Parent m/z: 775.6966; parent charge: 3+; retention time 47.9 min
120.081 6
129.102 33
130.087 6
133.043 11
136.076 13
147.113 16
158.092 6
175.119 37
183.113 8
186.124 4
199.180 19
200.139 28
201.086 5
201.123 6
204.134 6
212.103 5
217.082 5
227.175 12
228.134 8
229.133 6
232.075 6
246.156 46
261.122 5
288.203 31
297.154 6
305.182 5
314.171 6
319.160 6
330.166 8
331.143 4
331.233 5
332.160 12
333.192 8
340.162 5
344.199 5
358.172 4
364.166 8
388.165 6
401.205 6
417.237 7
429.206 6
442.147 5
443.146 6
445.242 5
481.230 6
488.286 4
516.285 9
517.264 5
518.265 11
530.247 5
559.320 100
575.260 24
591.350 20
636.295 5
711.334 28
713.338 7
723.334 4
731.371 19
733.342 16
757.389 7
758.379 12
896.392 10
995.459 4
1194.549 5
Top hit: NLC(+57.02)AVGDKSTFHVYGTPNC(+57.02)GK (confidence 90%)
Mass error: +0.1 ppm; Explained intensity: 25%; Cleavages seen: 8 of 20; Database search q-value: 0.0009; Protein: TldD/PmbA family protein (TDE_2406, Q73JL2); Position in protein: 440-460; Organism: Treponema denticola; Neutral mass: 2324.068 Da; Residues the ladder does not order: N1-L2, A4-H12, Y14-T16, P17-N18
Interpreted peaks: 129.10 is y1-H2O; 200.14 is a2; 575.26 is y5; 147.11 is y1; 136.08 is Imm-Y; 133.04 is Imm-C(cam); 896.39 is y8; 228.13 is b2; 364.17 is y3; 120.08 is Imm-F; 130.09 is y1-NH3; 388.17 is b3; 204.13 is y2; 995.46 is y9; 186.12 is y2-H2O; 331.14 is C(+57.02)AV internal

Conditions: Material from Treponema denticola ATCC 35405 was analysed. Conditions of this sample: strain: ATCC 35405. The digesting enzyme was trypsin. Instrument for these spectra: Q Exactive.